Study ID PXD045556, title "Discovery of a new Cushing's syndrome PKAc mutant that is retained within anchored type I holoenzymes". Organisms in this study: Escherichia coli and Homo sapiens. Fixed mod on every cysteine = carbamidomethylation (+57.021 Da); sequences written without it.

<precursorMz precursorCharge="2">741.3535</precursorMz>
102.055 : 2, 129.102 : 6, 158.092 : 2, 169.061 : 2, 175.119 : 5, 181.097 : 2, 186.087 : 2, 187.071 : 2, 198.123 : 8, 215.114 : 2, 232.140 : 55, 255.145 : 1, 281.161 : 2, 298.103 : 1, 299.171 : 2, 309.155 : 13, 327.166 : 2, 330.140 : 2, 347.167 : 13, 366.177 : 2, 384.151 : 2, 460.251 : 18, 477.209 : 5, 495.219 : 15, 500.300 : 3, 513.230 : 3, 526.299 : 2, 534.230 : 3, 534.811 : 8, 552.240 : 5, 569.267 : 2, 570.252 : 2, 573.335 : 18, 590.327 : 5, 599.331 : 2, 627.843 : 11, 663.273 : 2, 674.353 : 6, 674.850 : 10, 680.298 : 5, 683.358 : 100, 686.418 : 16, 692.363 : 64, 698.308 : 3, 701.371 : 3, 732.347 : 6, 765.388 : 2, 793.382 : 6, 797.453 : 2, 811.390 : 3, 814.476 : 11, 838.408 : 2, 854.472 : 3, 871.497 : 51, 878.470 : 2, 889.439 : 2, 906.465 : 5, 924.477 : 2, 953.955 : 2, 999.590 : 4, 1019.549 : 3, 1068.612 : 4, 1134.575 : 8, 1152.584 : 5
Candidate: EGES(ph)KGQLLLDGR [99%]
Formula: C58H101N18O25P
Monoisotopic mass: 1480.6923 Da
Precursor neutral mass: 1480.692 Da
Stretches of unproven order: E1-G2, E3-S4
What each peak is: 175.12 [y1], 232.14 [y2], 347.17 [y3], 460.25 [y4], 573.34 [y5], 686.42 [y6], 814.48 [y7], 871.50 [y8], 999.59 [y9], 500.30 [y9²⁺], 187.07 [b2], 158.09 [y1-NH3], 215.11 [y2-NH3], 330.14 [y3-NH3], 797.45 [y7-NH3], 854.47 [y8-NH3], 1068.61 [y10-H3PO4], 534.81 [y10-H3PO4²⁺], 599.33 [y11-H3PO4²⁺], 627.84 [y12-H3PO4²⁺], 169.06 [b2-H2O], 298.10 [b3-H2O], 513.23 [b5-H3PO4], 570.25 [b6-H3PO4], 698.31 [b7-H3PO4], 811.39 [b8-H3PO4], 924.48 [b9-H3PO4], 1152.58 [b11-H3PO4], 102.06 [a1], 692.36 [precursor-H3PO4²⁺], 732.35 [precursor-H2O²⁺], 186.09 [int. GQ], 299.17 [int. GQL]